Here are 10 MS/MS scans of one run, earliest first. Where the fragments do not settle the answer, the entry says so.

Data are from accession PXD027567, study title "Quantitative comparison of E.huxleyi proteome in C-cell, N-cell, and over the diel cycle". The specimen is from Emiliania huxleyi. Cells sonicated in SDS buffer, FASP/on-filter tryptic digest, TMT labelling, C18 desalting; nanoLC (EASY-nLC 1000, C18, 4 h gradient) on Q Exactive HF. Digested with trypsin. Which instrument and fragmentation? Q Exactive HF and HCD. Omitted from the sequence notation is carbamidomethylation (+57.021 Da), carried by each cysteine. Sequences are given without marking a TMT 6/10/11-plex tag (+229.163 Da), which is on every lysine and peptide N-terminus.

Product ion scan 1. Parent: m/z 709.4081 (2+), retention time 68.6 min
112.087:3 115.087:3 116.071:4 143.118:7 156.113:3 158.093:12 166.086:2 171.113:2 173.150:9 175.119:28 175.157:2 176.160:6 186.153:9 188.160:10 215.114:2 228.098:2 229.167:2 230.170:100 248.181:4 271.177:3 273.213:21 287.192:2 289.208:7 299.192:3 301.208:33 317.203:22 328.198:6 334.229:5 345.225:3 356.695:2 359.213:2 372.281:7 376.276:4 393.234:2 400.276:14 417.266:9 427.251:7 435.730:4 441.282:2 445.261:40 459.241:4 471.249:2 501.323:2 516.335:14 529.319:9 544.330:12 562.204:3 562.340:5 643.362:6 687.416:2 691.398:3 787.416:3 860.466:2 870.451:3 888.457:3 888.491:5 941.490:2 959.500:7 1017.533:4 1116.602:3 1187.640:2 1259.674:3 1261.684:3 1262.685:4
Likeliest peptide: AVENSGTAIGIR as its M+1 isotope
Match probability: 0.99
Theoretical neutral mass: 1415.7935 Da
Labelled peaks:
- whole tag, 230.170
- b_1, 301.208
- y_1, 175.119
- a_1, 273.213
- b_2, 400.276
- y_1-NH3, 158.093
- b_3, 529.319
- b_8, 959.500
- a_2, 372.281
- b_4, 643.362
- y_3-NH3, 328.198
- y_9, 888.491
- y_10, 1017.533
- y_3, 345.225
- b_7-H2O, 870.451
- y_11, 1116.602
- imm(R-NH3), 112.087
- b_7, 888.457
- y_2-NH3, 271.177
- b_6, 787.416
- b_8-H2O, 941.490
- y_7, 687.416
- a_3, 501.323
- y_4-NH3, 441.282
- a_7, 860.466

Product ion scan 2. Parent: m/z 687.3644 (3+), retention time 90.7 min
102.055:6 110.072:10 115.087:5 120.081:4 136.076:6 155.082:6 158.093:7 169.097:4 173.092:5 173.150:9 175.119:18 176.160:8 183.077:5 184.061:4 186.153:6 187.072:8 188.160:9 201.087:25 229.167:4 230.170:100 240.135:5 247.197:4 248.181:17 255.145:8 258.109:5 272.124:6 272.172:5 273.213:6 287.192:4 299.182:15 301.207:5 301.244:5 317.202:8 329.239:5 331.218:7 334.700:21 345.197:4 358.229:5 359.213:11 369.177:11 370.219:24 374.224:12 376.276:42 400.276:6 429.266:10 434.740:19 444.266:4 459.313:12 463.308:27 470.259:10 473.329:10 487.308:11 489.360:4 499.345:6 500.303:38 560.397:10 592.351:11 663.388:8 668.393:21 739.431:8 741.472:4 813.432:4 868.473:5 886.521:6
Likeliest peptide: AGAAPAAEAAGEAEAESK as its M+1 isotope
Match probability: 0.99
Theoretical neutral mass: 2058.0635 Da
Labelled peaks:
- whole tag, 230.170
- y_1, 376.276
- b_4, 500.303
- y_2, 463.308
- b_6, 668.393
- y_3, 592.351
- int(PAAE), 369.177
- b_3, 429.266
- y_4, 663.388
- b_7, 739.431
- a_1, 273.213
- imm(E), 102.055
- int(AAE), 272.124
- int(AGE), 258.109
- b_1, 301.207
- b_2, 358.229
- b_8, 868.473
- int(AAP), 240.135

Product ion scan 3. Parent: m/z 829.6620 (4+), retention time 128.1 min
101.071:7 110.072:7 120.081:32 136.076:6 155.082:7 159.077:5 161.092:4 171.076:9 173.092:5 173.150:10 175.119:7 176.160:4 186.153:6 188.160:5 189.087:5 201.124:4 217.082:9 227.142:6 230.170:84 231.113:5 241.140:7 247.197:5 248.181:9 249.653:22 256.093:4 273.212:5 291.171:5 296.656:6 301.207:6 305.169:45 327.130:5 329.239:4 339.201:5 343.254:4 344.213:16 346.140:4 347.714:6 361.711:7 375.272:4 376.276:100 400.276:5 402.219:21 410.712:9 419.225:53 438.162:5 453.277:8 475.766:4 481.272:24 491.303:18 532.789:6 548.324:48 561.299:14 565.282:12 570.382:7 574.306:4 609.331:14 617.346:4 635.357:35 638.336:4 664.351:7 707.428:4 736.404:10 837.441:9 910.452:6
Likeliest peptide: NHQIDLNGATAQAM[Oxidation]GDYVFTDATSGDK as its M+1 isotope
Match probability: 0.98
Theoretical neutral mass: 3313.5927 Da
Labelled peaks:
- y_1, 376.276
- whole tag, 230.170
- b_5^2, 419.225
- y_3, 548.324
- b_3^2, 305.169
- y_4, 635.357
- imm(F), 120.081
- b_2, 481.272
- y_2, 491.303
- b_1, 344.213
- b_3, 609.331
- b_8^2, 561.299
- y_5, 736.404
- int(TD), 217.082
- b_5, 837.441
- int(TS-H2O), 171.076
- b_5-NH3^2, 410.712
- a_2, 453.277
- imm(H), 110.072
- b_4^2, 361.711
- imm(Q), 101.071
- b_2^2, 241.140
- int(AT-H2O), 155.082
- imm(Y), 136.076
- b_3-NH3^2, 296.656
- b_7^2, 532.789
- int(AT), 173.092
- int(TS), 189.087
- b_6^2, 475.766
- y_4-H2O, 617.346
- b_10-H2O^2, 638.336
- int(TS-CO), 161.092

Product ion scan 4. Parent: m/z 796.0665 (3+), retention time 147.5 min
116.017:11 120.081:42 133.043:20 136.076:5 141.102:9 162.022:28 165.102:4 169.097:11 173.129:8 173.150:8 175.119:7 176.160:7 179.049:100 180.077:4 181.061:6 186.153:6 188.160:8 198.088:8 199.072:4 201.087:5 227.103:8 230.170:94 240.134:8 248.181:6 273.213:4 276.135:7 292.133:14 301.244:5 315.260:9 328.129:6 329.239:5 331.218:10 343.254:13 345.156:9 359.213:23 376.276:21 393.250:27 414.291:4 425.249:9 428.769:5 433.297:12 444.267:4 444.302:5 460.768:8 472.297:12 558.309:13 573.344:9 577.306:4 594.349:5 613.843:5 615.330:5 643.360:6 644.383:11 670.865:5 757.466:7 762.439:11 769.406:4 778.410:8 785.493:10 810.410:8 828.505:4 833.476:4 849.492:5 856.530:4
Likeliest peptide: M[Oxidation]KDAPGSENGTGLFQSIC
Match probability: 0.70
Labelled peaks:
- y_1, 179.049
- whole tag, 230.170
- imm(F), 120.081
- imm(C(cam)), 133.043
- y_2, 292.133
- b_3-CH4SO, 785.493
- b_3^2, 425.249
- b_4^2, 460.768
- b_12^2, 810.410
- b_3, 849.492
- b_4-CH4SO, 856.530

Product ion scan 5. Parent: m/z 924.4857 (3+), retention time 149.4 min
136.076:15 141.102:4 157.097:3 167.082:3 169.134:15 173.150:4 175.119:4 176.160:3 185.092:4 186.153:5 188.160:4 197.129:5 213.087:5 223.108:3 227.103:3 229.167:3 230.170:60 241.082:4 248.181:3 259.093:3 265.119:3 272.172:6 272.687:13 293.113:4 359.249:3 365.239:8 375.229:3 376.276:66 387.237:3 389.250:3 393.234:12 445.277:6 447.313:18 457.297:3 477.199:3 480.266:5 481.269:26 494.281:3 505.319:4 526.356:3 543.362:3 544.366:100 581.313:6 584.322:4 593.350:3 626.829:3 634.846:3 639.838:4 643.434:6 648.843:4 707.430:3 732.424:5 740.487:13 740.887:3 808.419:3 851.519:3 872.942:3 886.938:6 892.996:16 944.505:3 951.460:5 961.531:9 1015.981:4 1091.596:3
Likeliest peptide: YSLRPDAYTPSYEEEPVPAK as its M+1 isotope
Match probability: 0.99
Theoretical neutral mass: 2769.4267 Da
Labelled peaks:
- y_3, 544.366
- y_1, 376.276
- whole tag, 230.170
- b_6^2, 481.269
- y_2, 447.313
- imm(Y), 136.076
- int(PV-CO), 169.134
- y_5, 740.487
- y_3^2, 272.687
- b_1, 393.234
- b_6, 961.531
- a_1, 365.239
- b_13^2, 886.938
- y_4, 643.434
- b_14^2, 951.460
- b_4-NH3, 732.424
- int(PD), 213.087
- int(PV), 197.129
- b_2, 480.266
- b_9-H2O^2, 639.838
- int(PS), 185.092
- int(EE-H2O), 241.082
- b_9^2, 648.843
- int(YE), 293.113
- b_15^2, 1015.981
- b_11^2, 740.887
- int(EE), 259.093
- b_3, 593.350
- int(PSYE), 477.199
- int(YT), 265.119
- int(PS-H2O), 167.082
- b_4^2, 375.229
- y_6-H2O, 851.519
- b_6-NH3, 944.505
- y_1-NH3, 359.249
- int(EP), 227.103
- int(PS-CO), 157.097
- y_3-H2O, 526.356

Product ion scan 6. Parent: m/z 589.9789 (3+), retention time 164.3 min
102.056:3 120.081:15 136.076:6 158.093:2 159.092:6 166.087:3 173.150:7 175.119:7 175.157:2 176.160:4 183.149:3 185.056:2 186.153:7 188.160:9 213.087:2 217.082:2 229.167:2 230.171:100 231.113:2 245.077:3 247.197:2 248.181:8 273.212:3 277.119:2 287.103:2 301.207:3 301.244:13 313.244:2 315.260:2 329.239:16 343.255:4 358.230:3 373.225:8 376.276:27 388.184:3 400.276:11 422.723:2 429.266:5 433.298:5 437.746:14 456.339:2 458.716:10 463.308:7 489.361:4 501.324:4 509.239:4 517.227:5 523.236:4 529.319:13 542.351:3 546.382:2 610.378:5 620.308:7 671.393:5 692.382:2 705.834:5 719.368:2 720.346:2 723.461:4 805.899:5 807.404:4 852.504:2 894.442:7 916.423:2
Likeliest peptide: VAEYSDEIFSK, carrying a sodium ion in place of a proton (+21.982 Da) at an undetermined site
Match probability: 0.90
Labelled peaks:
- whole tag, 230.171
- y_1, 376.276
- b_1, 329.239
- imm(F), 120.081
- b_3, 529.319
- a_1, 301.244
- b_2, 400.276
- y_2, 463.308
- y_8^2, 620.308
- imm(Y), 136.076
- y_3, 610.378
- y_4, 723.461
- a_3, 501.324
- imm(E), 102.056
- y_10^2, 720.346
- y_5, 852.504
- b_6, 916.423
- b_4, 692.382

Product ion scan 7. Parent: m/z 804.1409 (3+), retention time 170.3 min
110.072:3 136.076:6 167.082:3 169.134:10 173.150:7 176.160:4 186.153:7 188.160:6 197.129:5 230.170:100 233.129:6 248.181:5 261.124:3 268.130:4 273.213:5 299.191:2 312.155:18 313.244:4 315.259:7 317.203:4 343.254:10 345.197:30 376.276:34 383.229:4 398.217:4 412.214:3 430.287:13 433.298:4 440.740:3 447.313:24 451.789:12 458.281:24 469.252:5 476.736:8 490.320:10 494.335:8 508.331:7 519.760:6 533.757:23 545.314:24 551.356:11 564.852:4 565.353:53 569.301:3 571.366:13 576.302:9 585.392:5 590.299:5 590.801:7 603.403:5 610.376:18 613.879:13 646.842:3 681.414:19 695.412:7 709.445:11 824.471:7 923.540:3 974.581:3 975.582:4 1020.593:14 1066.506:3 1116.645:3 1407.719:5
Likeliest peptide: ISDKLNPYPVDVYAK as its M+1 isotope
Match probability: 0.99
Theoretical neutral mass: 2408.3924 Da
Labelled peaks:
- whole tag, 230.170
- b_6^2, 565.353
- y_1, 376.276
- b_3, 545.314
- y_2, 447.313
- int(PVD), 312.155
- y_3, 610.376
- y_7, 1020.593
- b_2, 430.287
- b_7^2, 613.879
- b_4^2, 451.789
- y_4, 709.445
- b_1, 343.254
- a_1, 315.259
- b_5^2, 508.331
- b_8^2, 695.412
- y_5, 824.471
- imm(Y), 136.076
- int(KLN), 585.392
- y_6, 923.540

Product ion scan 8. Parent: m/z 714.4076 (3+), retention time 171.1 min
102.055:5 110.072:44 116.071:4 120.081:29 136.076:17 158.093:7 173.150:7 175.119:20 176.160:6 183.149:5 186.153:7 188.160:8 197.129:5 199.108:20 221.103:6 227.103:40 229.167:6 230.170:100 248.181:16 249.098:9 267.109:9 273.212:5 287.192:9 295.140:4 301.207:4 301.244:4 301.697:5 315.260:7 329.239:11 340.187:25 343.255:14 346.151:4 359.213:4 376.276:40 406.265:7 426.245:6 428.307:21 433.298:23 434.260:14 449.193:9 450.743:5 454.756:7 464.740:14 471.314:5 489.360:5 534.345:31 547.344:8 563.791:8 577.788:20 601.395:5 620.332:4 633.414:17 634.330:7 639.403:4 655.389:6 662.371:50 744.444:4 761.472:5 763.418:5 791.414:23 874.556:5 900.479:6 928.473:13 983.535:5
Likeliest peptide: GFIDEHPELLQVTGK
Match probability: 0.99
Theoretical neutral mass: 2140.1934 Da; Precursor error: +3.5 ppm; Specificity: one end was not made by the enzyme
Labelled peaks:
- whole tag, 230.170
- b_4, 662.371
- imm(H), 110.072
- y_1, 376.276
- int(PE), 227.103
- y_3, 534.345
- imm(F), 120.081
- int(PEL), 340.187
- b_5, 791.414
- y_2, 433.298
- b_8^2, 577.788
- int(PE-CO), 199.108
- y_4, 633.414
- b_6^2, 464.740
- b_2, 434.260
- b_6, 928.473
- b_1, 287.192
- int(EH-H2O), 249.098
- int(EH), 267.109
- b_3, 547.344
- a_2, 406.265
- b_9^2, 634.330
- a_6, 900.479
- y_5, 761.472
- y_6, 874.556
- a_5, 763.418
- imm(E), 102.055
- y_5-NH3, 744.444

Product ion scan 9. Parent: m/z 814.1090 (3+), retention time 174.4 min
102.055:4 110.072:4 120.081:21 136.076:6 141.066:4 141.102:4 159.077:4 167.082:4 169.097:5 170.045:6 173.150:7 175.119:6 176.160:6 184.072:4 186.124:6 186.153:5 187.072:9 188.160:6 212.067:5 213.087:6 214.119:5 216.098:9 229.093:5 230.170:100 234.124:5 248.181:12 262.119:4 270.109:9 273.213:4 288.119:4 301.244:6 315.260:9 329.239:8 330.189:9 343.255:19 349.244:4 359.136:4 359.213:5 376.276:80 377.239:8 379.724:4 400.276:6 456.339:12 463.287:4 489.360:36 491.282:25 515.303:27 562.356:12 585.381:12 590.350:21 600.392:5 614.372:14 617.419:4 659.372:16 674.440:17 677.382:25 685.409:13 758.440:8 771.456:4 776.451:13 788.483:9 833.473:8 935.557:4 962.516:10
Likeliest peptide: FNVSVGETNVNNFNGQLK as its M+1 isotope
Match probability: 0.99
Theoretical neutral mass: 2438.2960 Da
Labelled peaks:
- whole tag, 230.170
- y_1, 376.276
- y_2, 489.360
- b_4, 677.382
- b_2, 491.282
- b_3, 590.350
- imm(F), 120.081
- y_4, 674.440
- b_4-H2O, 659.372
- b_5, 776.451
- a_3, 562.356
- b_7, 962.516
- y_5, 788.483
- int(GE), 187.072
- int(GET-H2O), 270.109
- int(TN), 216.098
- b_6, 833.473
- b_1, 377.239
- b_5-H2O, 758.440
- int(NV-CO), 186.124
- int(NN), 229.093
- int(NV), 214.119
- y_3-NH3, 600.392
- int(NF-CO), 234.124
- int(NF), 262.119
- y_6, 935.557
- a_1, 349.244
- y_3, 617.419
- imm(E), 102.055
- a_2, 463.287
- int(GE-CO), 159.077
- y_5-NH3, 771.456
- int(GET), 288.119

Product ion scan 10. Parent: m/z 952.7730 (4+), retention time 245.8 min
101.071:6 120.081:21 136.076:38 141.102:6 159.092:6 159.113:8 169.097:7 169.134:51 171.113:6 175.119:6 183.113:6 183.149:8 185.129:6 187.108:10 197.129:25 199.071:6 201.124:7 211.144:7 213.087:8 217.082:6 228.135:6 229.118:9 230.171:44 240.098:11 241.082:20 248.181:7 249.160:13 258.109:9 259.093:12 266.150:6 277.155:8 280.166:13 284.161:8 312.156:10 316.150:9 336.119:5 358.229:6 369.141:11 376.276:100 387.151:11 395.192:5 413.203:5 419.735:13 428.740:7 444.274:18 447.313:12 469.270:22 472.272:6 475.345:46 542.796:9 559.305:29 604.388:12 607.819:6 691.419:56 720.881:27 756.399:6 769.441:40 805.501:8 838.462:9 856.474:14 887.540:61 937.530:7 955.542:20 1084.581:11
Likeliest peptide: QNSPISVEEQVAIIYAGIN[Deamidated]GYLDTIPVSEVK as its M+2 isotope
Match probability: 0.90
Theoretical neutral mass: 3805.0443 Da
Labelled peaks:
- y_1, 376.276
- y_6, 887.540
- y_4, 691.419
- int(PV-CO), 169.134
- y_2, 475.345
- whole tag, 230.171
- b_5, 769.441
- imm(Y), 136.076
- b_3, 559.305
- int(PV), 197.129
- int(EE-H2O), 241.082
- b_7, 955.542
- y_6^2, 444.274
- b_6, 856.474
- int(IY-CO), 249.160
- y_3, 604.388
- int(EE), 259.093
- int(EQ-H2O), 240.098
- b_8, 1084.581
- int(EEQ-H2O), 369.141
- int(EEQ), 387.151
- int(SV), 187.108
- int(SVE), 316.150
- int(VE), 229.118
- int(EQ), 258.109
- b_6-H2O, 838.462
- int(PVS), 284.161
- int(IY), 277.155
- int(PI-CO), 183.149
- int(SV-CO), 159.113
- int(PI), 211.144
- int(SV-H2O), 169.097
- int(IS), 201.124
- b_7-H2O, 937.530
- b_2, 472.272
- int(DT), 217.082
- int(AI), 185.129
- int(PVS-H2O), 266.150
- int(VA), 171.113
- int(QV), 228.135
- int(IS-H2O), 183.113
- imm(Q), 101.071
- int(DT-H2O), 199.071
- b_1, 358.229
- int(N[Deamidated]GY), 336.119
- int(PVSE), 413.203